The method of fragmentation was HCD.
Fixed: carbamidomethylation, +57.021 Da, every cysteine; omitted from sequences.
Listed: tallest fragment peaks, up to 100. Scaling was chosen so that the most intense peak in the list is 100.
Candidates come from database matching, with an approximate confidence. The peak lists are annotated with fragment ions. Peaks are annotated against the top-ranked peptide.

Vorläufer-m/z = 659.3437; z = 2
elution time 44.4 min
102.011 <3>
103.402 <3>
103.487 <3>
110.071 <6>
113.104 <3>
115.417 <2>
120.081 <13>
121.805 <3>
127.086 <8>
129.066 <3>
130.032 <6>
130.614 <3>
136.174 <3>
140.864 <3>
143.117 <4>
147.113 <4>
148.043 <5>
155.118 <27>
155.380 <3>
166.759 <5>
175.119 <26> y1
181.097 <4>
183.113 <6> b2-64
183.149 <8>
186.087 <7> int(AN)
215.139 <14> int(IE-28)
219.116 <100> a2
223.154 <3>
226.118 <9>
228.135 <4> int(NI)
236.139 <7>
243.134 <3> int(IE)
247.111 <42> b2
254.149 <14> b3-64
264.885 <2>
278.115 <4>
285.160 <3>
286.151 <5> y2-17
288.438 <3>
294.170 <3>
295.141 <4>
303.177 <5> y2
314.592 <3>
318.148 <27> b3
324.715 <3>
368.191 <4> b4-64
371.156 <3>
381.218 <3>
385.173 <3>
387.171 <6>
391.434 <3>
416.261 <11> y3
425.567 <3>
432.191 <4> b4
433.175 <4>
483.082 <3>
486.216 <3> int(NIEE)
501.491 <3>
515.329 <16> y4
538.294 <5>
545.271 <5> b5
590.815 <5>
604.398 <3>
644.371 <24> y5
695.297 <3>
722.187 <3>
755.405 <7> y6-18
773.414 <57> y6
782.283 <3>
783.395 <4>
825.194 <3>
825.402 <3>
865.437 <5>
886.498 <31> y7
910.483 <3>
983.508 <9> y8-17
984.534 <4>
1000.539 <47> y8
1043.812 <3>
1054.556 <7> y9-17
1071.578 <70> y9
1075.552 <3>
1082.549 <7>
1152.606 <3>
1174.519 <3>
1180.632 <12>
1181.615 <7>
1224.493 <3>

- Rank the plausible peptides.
  * M[Oxidation]VANIEEVLQR: 99%

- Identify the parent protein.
  Vesicle-trafficking protein SEC22b (SEC22B, O75396), residues 149 to 159.